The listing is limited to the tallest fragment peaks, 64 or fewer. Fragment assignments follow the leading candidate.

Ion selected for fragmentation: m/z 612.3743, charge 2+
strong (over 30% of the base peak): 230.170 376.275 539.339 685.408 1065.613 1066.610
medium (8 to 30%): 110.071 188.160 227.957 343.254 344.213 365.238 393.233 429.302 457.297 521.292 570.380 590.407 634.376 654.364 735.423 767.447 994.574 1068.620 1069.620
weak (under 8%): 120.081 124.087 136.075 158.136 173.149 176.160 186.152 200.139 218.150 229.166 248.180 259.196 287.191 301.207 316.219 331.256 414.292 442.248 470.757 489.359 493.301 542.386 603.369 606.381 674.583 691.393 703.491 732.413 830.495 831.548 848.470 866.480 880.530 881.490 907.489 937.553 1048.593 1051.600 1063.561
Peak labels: 230.170: whole tag | 685.408: b5 | 539.339: y2 | 376.275: y1 | 429.302: a3 | 344.213: b2 | 457.297: b3 | 570.380: b4 | 654.364: y3 | 767.447: y4 | 848.470: b6 | 542.386: a4 | 287.191: b1 | 603.369: precursor-18^2+ | 136.075: imm(Y) | 880.530: y5 | 937.553: y6 | 259.196: a1 | 316.219: a2
Matches:
1. (+229.16)-GGILDYK(+229.16) (confidence 99%)
Elemental formula: C51[13C]8H96N10[15N]2O15; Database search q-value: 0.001; Precursor neutral mass: 1222.734 Da; Order not shown by the fragments: none

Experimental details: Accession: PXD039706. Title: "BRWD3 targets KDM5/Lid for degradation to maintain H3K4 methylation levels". Species: Drosophila melanogaster. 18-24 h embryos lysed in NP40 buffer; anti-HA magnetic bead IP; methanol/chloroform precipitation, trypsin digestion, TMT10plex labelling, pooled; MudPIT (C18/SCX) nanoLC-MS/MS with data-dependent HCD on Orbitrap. Sample conditions: material: embryos; time: 18-24 h after egg laying; extract: anti-HA immunoprecipitation; mixed conditions: BRWD3-HA IP and Oregon-R control IP, 3 replicates each. Digestion of the proteins employed trypsin. MS2 spectra: HCD, acquired on Orbitrap Fusion.